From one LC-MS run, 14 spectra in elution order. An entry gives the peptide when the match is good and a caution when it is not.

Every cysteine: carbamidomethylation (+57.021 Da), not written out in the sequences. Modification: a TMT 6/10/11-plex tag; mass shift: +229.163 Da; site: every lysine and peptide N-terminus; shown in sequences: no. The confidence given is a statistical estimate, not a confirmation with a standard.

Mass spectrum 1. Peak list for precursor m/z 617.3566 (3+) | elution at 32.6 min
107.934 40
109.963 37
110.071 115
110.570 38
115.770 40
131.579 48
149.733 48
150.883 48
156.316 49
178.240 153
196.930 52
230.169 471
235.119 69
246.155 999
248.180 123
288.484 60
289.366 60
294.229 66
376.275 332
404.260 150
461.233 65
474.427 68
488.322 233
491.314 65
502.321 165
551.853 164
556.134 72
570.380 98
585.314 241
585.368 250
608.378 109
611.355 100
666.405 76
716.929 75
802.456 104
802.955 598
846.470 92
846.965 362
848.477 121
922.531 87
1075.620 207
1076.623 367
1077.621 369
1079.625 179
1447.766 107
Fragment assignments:
ion	m/z
y2+	246.155
b3++	404.260
b5++	502.321
b6++	551.853
b8++	666.405
b9++	716.929
b11++	802.955
parent-H2O+++	611.355
whole tag	230.169
Call: GYKPVVQTTGN(deam)AR, fairly high, 90%

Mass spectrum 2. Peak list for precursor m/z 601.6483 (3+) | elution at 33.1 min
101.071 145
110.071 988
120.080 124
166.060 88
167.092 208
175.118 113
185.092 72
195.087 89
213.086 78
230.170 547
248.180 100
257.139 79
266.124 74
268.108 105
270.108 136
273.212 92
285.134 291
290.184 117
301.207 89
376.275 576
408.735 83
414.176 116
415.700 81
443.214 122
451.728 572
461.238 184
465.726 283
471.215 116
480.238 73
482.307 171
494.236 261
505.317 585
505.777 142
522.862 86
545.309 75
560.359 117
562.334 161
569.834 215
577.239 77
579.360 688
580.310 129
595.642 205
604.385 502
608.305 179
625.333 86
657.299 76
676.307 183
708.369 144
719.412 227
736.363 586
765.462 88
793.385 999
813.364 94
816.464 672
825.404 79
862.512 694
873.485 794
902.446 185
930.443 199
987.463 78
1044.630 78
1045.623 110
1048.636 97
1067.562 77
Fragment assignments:
ion	m/z
y1+	376.275
y2+	505.317
y3+	604.385
y4+	719.412
y5+	816.464
y5++	408.735
y6+	873.485
y7++	505.777
y8+	1067.562
b1+	301.207
b2+	461.238
b3+	608.305
b4+	736.363
b5+	793.385
b6+	930.443
b6++	465.726
b7+	987.463
b7++	494.236
a1+	273.212
a3+	580.310
a4+	708.369
a6+	902.446
parent-H2O+++	595.642
int(GH-CO)	167.092
int(PD-CO)	185.092
int(GH)	195.087
int(PD)	213.086
int(GPD)	270.108
imm Q	101.071
imm H	110.071
imm F	120.080
whole tag	230.170
Call: ACFQGHGPDVEK, high, 99%
Peptide ends: one end was not made by the enzyme

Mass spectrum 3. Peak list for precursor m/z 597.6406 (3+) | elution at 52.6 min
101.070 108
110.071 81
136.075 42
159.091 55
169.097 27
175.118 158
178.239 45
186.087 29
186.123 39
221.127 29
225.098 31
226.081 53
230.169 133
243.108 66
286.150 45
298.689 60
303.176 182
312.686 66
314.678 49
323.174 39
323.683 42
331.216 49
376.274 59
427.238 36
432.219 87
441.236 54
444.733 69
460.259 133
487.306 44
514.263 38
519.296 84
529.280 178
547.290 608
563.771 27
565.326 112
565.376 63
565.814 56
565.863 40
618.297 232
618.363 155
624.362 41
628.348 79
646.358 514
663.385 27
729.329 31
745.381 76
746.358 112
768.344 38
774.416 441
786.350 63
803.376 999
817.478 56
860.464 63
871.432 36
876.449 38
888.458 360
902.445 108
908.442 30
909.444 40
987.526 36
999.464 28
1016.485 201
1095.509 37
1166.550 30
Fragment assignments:
ion	m/z
y1+	175.118
y2+	303.176
y3+	432.219
y4+	618.297
y5+	746.358
y6+	803.376
y7+	902.445
y8+	1016.485
b1+	331.216
b2+	460.259
b3+	547.290
b4+	646.358
b5+	774.416
b6+	888.458
b7+	987.526
y2-NH3+	286.150
y5-NH3+	729.329
y6-NH3+	786.350
y8-NH3+	999.464
y9-H2O++	563.771
b3-H2O+	529.280
b4-H2O+	628.348
b6-NH3+	871.432
a3+	519.296
a4+	618.363
a6+	860.464
int(GQ)	186.087
int(QN)	243.108
imm Q	101.070
imm W	159.091
whole tag	230.169
Call: TESVQNVGQWEQR isolated at M+1, high, 99%

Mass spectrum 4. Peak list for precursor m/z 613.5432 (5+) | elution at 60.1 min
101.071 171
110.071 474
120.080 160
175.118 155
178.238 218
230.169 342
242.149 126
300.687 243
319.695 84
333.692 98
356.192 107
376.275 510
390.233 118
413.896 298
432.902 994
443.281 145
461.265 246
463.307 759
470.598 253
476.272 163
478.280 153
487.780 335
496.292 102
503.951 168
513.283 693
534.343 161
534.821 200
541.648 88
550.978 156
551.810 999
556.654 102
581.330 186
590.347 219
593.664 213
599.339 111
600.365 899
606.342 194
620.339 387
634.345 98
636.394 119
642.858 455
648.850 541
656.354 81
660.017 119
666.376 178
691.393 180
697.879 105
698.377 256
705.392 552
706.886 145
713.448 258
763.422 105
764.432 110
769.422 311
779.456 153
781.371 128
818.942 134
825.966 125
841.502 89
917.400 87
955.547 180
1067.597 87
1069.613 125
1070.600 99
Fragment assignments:
ion	m/z
y1+	376.275
y2+	463.307
y3+	600.365
y3++	300.687
y4+	713.448
y5+	841.502
y6+	955.547
y6++	478.280
y7++	534.821
y8++	599.339
y9++	642.858
y10++	706.886
y11++	763.422
b4++	487.780
b5++	551.810
b6++	620.339
b6+++	413.896
b7++	648.850
b7+++	432.902
b8++	705.392
b8+++	470.598
b9++	769.422
b9+++	513.283
b10++	825.966
b10+++	550.978
b11+++	593.664
y9-NH3++	634.345
y10-H2O++	697.879
y10-NH3++	698.377
y12-NH3++	818.942
int(LQ)	242.149
int(INQ)	356.192
imm Q	101.071
imm H	110.071
whole tag	230.169
Call: EEKEQHGLQLQSEINQLHSK isolated at M+1, high, 99%

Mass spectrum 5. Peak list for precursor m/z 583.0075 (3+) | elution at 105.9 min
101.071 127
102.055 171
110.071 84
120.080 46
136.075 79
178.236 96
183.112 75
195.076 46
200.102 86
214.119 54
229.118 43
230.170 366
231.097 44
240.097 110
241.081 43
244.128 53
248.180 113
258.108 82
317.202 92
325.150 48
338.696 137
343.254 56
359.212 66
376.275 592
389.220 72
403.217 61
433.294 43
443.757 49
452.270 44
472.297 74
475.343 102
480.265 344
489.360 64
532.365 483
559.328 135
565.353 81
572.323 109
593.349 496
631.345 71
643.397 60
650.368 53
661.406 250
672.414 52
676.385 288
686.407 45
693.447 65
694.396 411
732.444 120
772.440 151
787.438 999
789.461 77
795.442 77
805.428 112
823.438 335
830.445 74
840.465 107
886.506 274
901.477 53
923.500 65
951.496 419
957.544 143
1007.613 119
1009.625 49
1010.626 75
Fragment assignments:
ion	m/z
y1+	376.275
y2+	475.343
y3+	532.365
y4+	661.406
y5+	789.461
b1+	343.254
b3+	559.328
b4+	672.414
b5+	787.438
b6+	886.506
b7+	957.544
y4-H2O+	643.397
y5-NH3+	772.440
imm Q	101.071
imm E	102.055
whole tag	230.170
Call: LSEIDVAQEGVK isolated at M+1, high, 99%

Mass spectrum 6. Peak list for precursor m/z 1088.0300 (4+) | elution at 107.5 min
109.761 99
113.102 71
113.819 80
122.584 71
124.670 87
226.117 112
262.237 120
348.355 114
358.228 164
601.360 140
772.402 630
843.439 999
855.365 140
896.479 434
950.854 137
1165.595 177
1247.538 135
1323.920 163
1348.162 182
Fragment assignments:
ion	m/z
y14++	896.479
b1+	358.228
b5+	772.402
b6+	843.439
b9+	1165.595
int(PQ)	226.117
Call: QLEGDAPPQNCSEAVTESVEGEPQQAGDQELLHQAK isolated at M+1, low, 55%

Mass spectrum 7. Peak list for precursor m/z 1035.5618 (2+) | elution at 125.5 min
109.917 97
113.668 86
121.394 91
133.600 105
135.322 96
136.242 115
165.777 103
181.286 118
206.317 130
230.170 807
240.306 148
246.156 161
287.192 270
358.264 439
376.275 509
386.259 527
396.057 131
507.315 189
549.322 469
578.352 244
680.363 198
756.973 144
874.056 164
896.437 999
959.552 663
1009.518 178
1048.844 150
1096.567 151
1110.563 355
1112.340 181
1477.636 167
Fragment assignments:
ion	m/z
y1+	376.275
y2+	507.315
y3+	578.352
y7+	959.552
b1+	287.192
b2+	386.259
b3+	549.322
b4+	680.363
b6+	896.437
b7+	1009.518
b8+	1110.563
a2+	358.264
whole tag	230.170
Call: GVYMTDITPQGVAMK isolated at M+1, high, 99%

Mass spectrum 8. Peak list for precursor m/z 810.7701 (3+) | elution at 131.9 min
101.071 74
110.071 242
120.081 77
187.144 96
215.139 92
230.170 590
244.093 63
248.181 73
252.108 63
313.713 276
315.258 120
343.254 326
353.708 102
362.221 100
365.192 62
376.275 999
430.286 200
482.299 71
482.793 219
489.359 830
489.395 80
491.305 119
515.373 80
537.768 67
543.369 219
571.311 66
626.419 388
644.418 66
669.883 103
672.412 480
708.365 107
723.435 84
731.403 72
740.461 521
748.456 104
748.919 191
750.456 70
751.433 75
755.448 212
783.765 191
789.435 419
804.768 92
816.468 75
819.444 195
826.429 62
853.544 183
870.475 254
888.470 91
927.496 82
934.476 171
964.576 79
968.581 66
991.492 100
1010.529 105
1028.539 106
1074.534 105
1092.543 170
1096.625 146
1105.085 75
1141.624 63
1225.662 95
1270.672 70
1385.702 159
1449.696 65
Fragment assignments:
ion	m/z
y1+	376.275
y2+	489.359
y3+	626.419
y3++	313.713
y4+	740.461
y5+	853.544
y6++	491.305
y7+	1096.625
y8+	1225.662
y9++	669.883
y11++	748.919
b1+	343.254
b2+	430.286
b3+	543.369
b4+	672.412
b5+	819.444
b6+	934.476
b7+	991.492
b8+	1092.543
b11+	1449.696
y4-NH3+	723.435
y4-NH3++	362.221
y6-NH3+	964.576
y6-NH3++	482.793
b5-CH4SO+	755.448
b6-CH4SO+	870.475
b7-CH4SO+	927.496
b8-CH4SO+	1028.539
b8-H2O+	1074.534
b9-CH4SO+	1141.624
b10-CH4SO+	1270.672
b11-CH4SO+	1385.702
a1+	315.258
a3+	515.373
a4+	644.418
parent-CH4SO+++	789.435
parent-H2O+++	804.768
int(TL-CO)	187.144
int(TL)	215.139
int(DQ)	244.093
int(NH)	252.108
int(LNH)	365.192
imm Q	101.071
imm H	110.071
whole tag	230.170
Call: ISIEM(ox)N(deam)GTLEDQLNHLK, high, 99%

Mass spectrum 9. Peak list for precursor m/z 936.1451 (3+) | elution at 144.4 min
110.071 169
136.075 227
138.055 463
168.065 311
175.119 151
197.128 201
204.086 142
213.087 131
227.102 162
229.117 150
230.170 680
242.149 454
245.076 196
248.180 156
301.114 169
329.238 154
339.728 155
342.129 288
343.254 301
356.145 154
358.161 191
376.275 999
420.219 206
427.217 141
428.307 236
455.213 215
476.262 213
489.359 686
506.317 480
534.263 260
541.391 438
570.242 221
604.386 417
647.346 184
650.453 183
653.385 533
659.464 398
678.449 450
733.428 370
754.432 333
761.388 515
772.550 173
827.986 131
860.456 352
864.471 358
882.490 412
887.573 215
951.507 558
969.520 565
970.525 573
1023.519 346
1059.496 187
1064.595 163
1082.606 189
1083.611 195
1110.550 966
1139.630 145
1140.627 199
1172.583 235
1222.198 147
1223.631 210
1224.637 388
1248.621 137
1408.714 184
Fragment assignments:
ion	m/z
y1+	175.119
y4+	420.219
y5+	534.263
y6+	647.346
y7+	761.388
y8+	860.456
y9+	1023.519
y10+	1110.550
y11+	1223.631
y13+	1408.714
b1+	343.254
b2+	506.317
b3+	653.385
b4+	754.432
b5+	882.490
b6+	969.520
b7+	1082.606
b8+	1139.630
b6-H2O+	951.507
b7-H2O+	1064.595
int(N(deam)GQ)	301.114
imm Y	136.075
whole tag	230.170
b6+ M+1	970.525
b7+ M+1	1083.611
b8+ M+1	1140.627
Call: IYFTQSLGSGN(deam)GQISYVNLNSGTR, fairly high, 90%

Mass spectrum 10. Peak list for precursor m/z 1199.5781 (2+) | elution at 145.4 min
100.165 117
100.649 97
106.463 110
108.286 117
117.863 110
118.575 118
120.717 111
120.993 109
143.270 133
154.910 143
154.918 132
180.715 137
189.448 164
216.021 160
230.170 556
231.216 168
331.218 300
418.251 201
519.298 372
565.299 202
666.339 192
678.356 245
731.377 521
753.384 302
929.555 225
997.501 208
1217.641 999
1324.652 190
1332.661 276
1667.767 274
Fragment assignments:
ion	m/z
y6+	678.356
b3+	565.299
b4+	666.339
b5+	753.384
whole tag	230.170
Call: GMFTSIEPGYYQDGEFGIR isolated at M+2, low, 60%

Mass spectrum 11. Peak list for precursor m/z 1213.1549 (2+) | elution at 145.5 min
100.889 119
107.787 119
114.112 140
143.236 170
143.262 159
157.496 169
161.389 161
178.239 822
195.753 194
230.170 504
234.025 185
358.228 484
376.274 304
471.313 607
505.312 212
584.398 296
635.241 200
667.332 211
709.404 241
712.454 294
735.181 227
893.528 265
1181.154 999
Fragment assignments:
ion	m/z
y1+	376.274
y2+	505.312
y4+	709.404
y6+	893.528
b1+	358.228
b2+	471.313
b3+	584.398
b4+	712.454
whole tag	230.170
Call: QLIQGGM(ox)ADCVLALGFEK isolated at M+1, fairly high, 90%

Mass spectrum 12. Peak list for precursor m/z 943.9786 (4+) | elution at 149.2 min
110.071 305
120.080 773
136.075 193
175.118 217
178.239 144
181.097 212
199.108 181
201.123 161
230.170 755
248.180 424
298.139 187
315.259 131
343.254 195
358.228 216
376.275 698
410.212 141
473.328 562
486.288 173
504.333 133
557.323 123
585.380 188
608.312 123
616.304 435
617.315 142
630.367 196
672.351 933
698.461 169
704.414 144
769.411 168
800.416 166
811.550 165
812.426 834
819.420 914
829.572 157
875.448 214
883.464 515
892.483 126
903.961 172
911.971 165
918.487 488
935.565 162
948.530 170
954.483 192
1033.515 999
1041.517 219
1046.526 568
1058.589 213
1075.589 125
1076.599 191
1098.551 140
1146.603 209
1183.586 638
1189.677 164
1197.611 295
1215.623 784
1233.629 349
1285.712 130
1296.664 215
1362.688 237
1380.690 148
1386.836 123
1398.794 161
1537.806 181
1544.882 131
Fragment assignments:
ion	m/z
y1+	175.118
y5+	616.304
y7+	812.426
y8+	883.464
y9+	1046.526
y10+	1183.586
y11+	1296.664
y14+	1537.806
y14++	769.411
y16++	875.448
y17++	903.961
y18++	954.483
y20++	1041.517
b1+	358.228
b2+	486.288
b3+	557.323
b4+	672.351
b5+	819.420
b6+	918.487
b7+	1033.515
b8+	1146.603
b9+	1233.629
b10+	1380.690
b9-H2O+	1215.623
b10-H2O+	1362.688
int(PT-H2O)	181.097
int(PT)	199.108
int(LS)	201.123
imm H	110.071
imm F	120.080
imm Y	136.075
whole tag	230.170
Call: QQADFVDLSFPTISSTGPN(deam)GAIIHYAPVPETNR, high, 98%

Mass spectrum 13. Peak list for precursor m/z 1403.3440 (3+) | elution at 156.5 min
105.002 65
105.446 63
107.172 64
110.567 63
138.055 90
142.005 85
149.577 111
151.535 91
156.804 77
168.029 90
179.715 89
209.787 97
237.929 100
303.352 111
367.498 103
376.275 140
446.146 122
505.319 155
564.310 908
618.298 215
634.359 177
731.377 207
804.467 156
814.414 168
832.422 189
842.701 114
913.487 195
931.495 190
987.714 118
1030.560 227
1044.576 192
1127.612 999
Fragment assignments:
ion	m/z
y1+	376.275
y2+	505.319
y3+	634.359
y5+	804.467
y7+	1030.560
y8+	1127.612
y8++	564.310
b4+	618.298
b5+	731.377
b6+	832.422
b7+	931.495
b8+	1044.576
b6-H2O+	814.414
b7-H2O+	913.487
Call: DDSAITVLTGN(deam)GDYYSSGNDLTNFTDIPPEGIEEK isolated at M+1, low, 60%; alternatively DDSAITVLTGNGDYYSSGNDLTN(deam)FTDIPPEGIEEK isolated at M+1, very low, 15%; alternatively DDSAITVLTGNGDYYSSGN(deam)DLTNFTDIPPEGIEEK isolated at M+1, very low, 15%

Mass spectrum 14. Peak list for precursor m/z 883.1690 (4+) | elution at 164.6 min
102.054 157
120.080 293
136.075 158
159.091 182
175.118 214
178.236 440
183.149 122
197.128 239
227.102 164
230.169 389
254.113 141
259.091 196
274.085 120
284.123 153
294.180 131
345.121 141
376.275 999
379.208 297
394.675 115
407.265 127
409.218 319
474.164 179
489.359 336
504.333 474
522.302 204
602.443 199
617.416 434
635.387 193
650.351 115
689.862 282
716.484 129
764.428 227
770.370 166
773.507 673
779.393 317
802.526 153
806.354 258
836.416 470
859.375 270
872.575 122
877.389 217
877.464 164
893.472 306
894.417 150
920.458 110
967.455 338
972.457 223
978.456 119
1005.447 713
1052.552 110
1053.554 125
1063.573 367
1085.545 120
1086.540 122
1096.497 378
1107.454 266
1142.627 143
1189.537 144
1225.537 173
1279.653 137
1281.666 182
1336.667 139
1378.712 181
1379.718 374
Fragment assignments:
ion	m/z
y1+	175.118
y3+	379.208
y7+	859.375
y8+	972.457
y9+	1085.545
y11+	1281.666
y12+	1378.712
y12++	689.862
b5+	806.354
b6+	877.389
b7+	1005.447
b9+	1189.537
int(PEG)	284.123
int(PPV)	294.180
int(LPPV)	407.265
imm E	102.054
imm F	120.080
whole tag	230.169
y9+ M+1	1086.540
y12+ M+1	1379.718
Call: EECGTAQPSQCPEGFELPPVILFSMDGFR isolated at M+2, fairly high, 90%

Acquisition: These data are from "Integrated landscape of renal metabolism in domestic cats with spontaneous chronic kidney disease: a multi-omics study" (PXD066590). The origin of the sample is Felis catus. Tissue bead-beaten in RIPA, spiked with beta-lactoglobulin, reduced, alkylated, acetone precipitated, trypsin/Lys-C digested, TMT 6-plex labelled, pooled, RP and SCX cleaned; nanoLC-MS/MS on Orbitrap Fusion Lumos, three injections per TMT set. Sample conditions: material: kidney cortex. Digestion protease: trypsin. The measurements were made on Orbitrap Fusion Lumos.